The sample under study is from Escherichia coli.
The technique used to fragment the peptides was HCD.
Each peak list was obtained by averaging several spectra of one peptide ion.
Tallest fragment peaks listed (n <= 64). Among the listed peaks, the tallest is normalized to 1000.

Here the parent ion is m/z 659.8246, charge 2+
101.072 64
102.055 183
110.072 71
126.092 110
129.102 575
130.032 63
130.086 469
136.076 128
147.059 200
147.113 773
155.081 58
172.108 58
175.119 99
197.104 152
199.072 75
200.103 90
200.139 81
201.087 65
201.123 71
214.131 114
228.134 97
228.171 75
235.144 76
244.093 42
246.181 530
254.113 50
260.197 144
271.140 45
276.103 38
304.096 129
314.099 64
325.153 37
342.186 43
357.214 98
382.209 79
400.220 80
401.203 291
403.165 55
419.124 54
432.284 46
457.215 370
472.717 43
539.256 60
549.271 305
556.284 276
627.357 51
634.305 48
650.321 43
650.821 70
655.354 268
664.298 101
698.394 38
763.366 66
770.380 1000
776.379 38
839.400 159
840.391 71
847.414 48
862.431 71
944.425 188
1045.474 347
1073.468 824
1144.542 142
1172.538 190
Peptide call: GRQDVVDC(+71.04)EVK
ID confidence: 99%
Mods: propionamide on C8; Explained intensity: 75%; Species: Escherichia coli; Stretches of unproven order: G1-R2
Fragment ions:
m/z 770.380: b7
m/z 1073.468: b9
m/z 147.113: y1
m/z 129.102: y1-H2O
m/z 246.181: y2
m/z 130.086: y1-NH3
m/z 457.215: b4
m/z 1045.474: a9
m/z 549.271: y4
m/z 556.284: b5
m/z 655.354: b6
m/z 1172.538: b10
m/z 944.425: b8
m/z 102.055: imm E
m/z 197.104: b2-NH3
m/z 1144.542: a10
m/z 304.096: int(C(+71.04)E)
m/z 214.131: b2
m/z 664.298: y5
m/z 357.214: y3-H2O
m/z 228.171: y2-H2O
m/z 862.431: y7
m/z 650.821: precursor-H2O^2
m/z 763.366: y6
m/z 101.072: imm Q
m/z 539.256: b5-NH3
m/z 403.165: int(C(+71.04)EV)
m/z 419.124: int(DC(+71.04)E)
m/z 627.357: a6
m/z 342.186: b3
m/z 472.717: b8^2
m/z 244.093: int(QD)
m/z 276.103: int(C(+71.04)E-CO)